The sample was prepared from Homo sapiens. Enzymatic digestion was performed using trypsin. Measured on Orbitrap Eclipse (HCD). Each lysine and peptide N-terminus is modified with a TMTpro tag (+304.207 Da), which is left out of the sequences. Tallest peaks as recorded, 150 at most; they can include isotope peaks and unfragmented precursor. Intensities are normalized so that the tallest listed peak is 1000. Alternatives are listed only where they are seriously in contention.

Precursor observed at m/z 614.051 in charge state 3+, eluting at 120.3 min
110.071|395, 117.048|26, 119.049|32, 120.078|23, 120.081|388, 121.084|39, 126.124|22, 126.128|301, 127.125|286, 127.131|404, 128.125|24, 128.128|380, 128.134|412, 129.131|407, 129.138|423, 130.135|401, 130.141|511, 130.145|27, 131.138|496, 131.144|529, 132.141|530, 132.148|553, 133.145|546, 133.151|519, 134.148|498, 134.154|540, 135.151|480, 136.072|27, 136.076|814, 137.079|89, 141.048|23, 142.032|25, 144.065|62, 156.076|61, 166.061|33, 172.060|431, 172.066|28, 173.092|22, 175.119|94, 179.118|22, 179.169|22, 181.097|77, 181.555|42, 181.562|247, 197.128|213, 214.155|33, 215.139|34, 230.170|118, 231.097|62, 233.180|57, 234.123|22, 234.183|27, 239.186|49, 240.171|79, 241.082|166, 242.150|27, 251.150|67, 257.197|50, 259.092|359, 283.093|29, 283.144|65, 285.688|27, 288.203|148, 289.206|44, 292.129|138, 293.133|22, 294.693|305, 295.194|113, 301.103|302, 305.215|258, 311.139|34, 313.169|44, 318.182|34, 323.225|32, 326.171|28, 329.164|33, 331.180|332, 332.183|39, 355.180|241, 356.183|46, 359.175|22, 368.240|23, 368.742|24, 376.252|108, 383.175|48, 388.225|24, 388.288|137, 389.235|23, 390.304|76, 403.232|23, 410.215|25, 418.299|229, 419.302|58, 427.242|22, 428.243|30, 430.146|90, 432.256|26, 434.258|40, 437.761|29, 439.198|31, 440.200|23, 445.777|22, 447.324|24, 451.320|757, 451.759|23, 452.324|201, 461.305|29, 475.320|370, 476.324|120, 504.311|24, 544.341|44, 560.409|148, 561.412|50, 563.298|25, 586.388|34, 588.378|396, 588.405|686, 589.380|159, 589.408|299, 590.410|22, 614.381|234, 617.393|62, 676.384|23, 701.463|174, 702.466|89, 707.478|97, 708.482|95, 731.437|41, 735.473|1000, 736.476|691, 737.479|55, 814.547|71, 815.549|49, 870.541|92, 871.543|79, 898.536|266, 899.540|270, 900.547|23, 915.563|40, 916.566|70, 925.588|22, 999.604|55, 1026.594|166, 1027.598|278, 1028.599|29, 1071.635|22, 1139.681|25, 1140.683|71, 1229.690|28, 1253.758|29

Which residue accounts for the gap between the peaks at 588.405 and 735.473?
A difference of 147.068 is observed; it matches phenylalanine (F), residue mass 147.068.

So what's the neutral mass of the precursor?
1839.131 Da [(m/z − 1.00728) × 3].

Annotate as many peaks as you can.
- 735.473: b4
- 136.076: imm(Y)
- 451.320: y1
- 736.476: b4 isotope
- 588.405: b3
- 132.148: reporter
- 133.145: reporter
- 134.154: reporter
- 132.141: reporter
- 131.144: reporter
- 133.151: reporter
- 130.141: reporter
- 134.148: reporter
- 131.138: reporter
- 135.151: reporter
- 129.138: reporter
- 128.134: reporter
- 129.131: reporter
- 127.131: reporter
- 130.135: reporter
- 588.378: y2
- 110.071: imm(H)
- 120.081: imm(F)
- 128.128: reporter
- 475.320: b2
- 294.693: y2++
- 126.128: reporter
- 589.408: b3 isotope
- 127.125: reporter
- 899.540: b5 isotope
- 898.536: b5
- 305.215: whole tag
- 418.299: b1
- 452.324: y1 isotope
- 701.463: y3
- 1026.594: b6
- 589.380: y2 isotope
- 560.409: a3
- 292.129: int(YQ)
- 476.324: b2 isotope
- 295.194: y2++ isotope
- 707.478: a4
- 870.541: a5
- 137.079: imm(Y) isotope
- 702.466: y3 isotope
- 871.543: a5 isotope
- 390.304: a1
- 814.547: y4
- 251.150: int(LH)
- 283.144: int(FY-CO)
- 419.302: b1 isotope
- 737.479: b4 2nd isotope
- 561.412: a3 isotope
- 815.549: y4 isotope
- 121.084: imm(F) isotope
- 318.182: int(GLF)
- 311.139: int(FY)
- 214.155: int(QL-CO)
- 439.198: int(FYQ)
- 130.145: reporter
- 242.150: int(QL)
- 1139.681: b7
- 128.125: reporter
- 447.324: a2
- 900.547: b5 2nd isotope
- 126.124: reporter
- 590.410: b3 2nd isotope
- 293.133: int(YQ) isotope
- 925.588: y5-NH3

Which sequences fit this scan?
LGLFYQLLHK
Est. probability: 0.99
Other candidates: nothing close

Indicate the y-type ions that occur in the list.
y1, y2, y3 and y4.